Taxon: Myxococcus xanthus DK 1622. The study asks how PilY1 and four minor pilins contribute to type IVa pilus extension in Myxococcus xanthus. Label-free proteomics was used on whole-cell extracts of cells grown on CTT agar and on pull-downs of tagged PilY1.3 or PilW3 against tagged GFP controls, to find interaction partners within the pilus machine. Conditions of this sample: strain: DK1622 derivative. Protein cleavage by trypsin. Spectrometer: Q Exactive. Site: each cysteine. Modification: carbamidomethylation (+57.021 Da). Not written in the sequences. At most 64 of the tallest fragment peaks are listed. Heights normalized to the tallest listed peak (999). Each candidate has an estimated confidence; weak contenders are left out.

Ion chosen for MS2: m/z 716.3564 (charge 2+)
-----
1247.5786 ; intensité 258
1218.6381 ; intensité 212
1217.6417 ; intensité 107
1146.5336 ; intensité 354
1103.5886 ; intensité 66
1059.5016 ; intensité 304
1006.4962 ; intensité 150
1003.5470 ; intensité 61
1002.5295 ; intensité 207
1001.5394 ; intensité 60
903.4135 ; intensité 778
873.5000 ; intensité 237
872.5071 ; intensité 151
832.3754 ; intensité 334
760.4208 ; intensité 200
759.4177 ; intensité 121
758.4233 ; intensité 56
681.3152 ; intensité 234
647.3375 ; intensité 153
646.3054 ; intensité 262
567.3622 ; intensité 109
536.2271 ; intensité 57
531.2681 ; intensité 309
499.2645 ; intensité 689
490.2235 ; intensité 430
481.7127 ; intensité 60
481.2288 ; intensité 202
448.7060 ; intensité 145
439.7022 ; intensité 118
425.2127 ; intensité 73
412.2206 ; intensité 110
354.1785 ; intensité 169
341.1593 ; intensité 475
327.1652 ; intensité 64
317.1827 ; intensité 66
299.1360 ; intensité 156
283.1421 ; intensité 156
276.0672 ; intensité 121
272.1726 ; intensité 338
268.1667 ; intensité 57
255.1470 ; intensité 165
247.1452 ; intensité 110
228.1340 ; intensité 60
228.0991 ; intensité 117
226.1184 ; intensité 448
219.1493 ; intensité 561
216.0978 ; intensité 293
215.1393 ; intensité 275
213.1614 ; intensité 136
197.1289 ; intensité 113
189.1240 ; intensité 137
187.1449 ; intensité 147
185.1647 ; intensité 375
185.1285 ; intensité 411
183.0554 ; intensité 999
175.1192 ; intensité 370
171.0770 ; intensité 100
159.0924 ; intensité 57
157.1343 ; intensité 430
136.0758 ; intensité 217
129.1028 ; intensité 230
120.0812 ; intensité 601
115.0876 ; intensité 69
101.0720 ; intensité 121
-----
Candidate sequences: {"ALTSGVAWDMQPR": "99%"}
Calculated mass: 1430.6976 Da
From protein: WD40-like repeat/amidohydrolase domain protein (MXAN_0075, Q1DG65)
Residues: 52-64
Neutral mass: 1430.698 Da
Residues the ladder does not order: A1-L2, G5-V6, M10-Q11
Peak labels: 101.0720 immonium Q, 157.1343 a(2), 159.0924 immonium W, 175.1192 y(1), 185.1285 b(2), 228.1340 GVA internal, 255.1470 y(2)-NH3, 268.1667 b(3)-H2O, 272.1726 y(2), 412.2206 b(5)-H2O, 531.2681 y(4), 646.3054 y(5), 832.3754 y(6), 903.4135 y(7), 1059.5016 y(9), 1146.5336 y(10), 1247.5786 y(11)